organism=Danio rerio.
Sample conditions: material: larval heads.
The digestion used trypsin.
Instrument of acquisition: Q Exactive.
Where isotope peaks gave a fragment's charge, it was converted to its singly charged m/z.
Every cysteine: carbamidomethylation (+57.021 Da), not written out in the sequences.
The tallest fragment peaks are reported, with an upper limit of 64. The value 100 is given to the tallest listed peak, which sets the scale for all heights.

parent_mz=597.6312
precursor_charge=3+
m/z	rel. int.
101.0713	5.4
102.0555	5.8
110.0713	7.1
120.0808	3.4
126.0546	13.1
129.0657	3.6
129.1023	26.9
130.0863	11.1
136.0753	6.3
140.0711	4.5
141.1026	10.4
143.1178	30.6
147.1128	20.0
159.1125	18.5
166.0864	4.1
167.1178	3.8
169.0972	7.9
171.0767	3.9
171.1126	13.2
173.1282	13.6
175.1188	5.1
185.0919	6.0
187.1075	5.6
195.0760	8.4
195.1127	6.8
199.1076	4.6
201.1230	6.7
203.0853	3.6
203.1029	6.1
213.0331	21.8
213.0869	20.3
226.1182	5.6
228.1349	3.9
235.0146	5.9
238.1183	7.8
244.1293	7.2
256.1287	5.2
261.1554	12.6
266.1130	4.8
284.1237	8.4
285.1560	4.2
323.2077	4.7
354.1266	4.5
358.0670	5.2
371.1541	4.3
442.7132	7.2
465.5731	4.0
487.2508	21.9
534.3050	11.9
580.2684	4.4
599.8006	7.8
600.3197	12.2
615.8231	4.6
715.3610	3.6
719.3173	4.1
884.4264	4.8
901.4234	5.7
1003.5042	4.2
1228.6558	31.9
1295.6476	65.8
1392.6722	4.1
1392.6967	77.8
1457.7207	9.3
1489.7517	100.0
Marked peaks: y1 +K = 147.1128; y2 +N = 261.1554; y4 +PE = 487.2508; y4++ = 244.1293; y6 +DL = 715.3610; y10++ = 599.8006; y11 +P = 1295.6476; y12 +P = 1392.6967; y13 +P = 1489.7517; y1-H2O = 129.1023; y1-NH3 = 130.0863; b2-H2O = 213.0869; b3-H2O = 284.1237; a1 = 102.0555; a2 = 203.1029; internal AP-CO = 141.1026; internal PP-CO = 167.1178; internal AP = 169.0972; internal PP = 195.1127; internal PPK = 323.2077
Interpretation: ETAPPPPKEEDLPENK
Certainty: secure, 99%
Could also be: none close
Modified residues: none | Calculated mass: 1789.8734 Da | Mass error: -0.9 ppm | Share of listed intensity explained: 55% | Cleavages seen: 8 of 15 | Neutral mass: 1789.872 Da | Order not shown by the fragments: E1-A3, P7-E10, D11-L12, P13-E14